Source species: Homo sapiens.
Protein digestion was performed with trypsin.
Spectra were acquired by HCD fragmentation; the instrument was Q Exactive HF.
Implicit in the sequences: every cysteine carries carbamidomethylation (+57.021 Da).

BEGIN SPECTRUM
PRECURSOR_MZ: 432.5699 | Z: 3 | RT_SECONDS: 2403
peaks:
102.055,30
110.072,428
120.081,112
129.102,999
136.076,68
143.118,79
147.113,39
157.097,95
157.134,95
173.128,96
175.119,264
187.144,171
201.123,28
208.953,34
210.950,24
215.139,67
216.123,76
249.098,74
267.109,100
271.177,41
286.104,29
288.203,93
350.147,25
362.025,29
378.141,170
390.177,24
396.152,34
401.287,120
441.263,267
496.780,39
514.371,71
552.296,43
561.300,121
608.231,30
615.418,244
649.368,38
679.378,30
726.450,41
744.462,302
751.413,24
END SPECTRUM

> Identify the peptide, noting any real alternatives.
GVEEHETLLLR, 0.99

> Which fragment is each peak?
102.055 imm E | 110.072 imm H | 129.102 a(2)+ | 157.097 b(2)+ | 175.119 y(1)+ | 187.144 TL-CO internal | 215.139 TL internal | 249.098 EH-H2O internal | 267.109 EH internal | 271.177 y(2)-NH3+ | 288.203 y(2)+ | 378.141 EEH-H2O internal | 396.152 EEH internal | 401.287 y(3)+ | 441.263 y(7)++ | 496.780 y(8)-H2O++ | 514.371 y(4)+ | 552.296 b(10)-H2O++ | 561.300 b(10)++ | 615.418 y(5)+ | 726.450 y(6)-H2O+ | 744.462 y(6)+

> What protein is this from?
Talin-1 (TLN1, Q9Y490), residues 184 to 194.

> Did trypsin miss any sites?
Missed cleavages: none.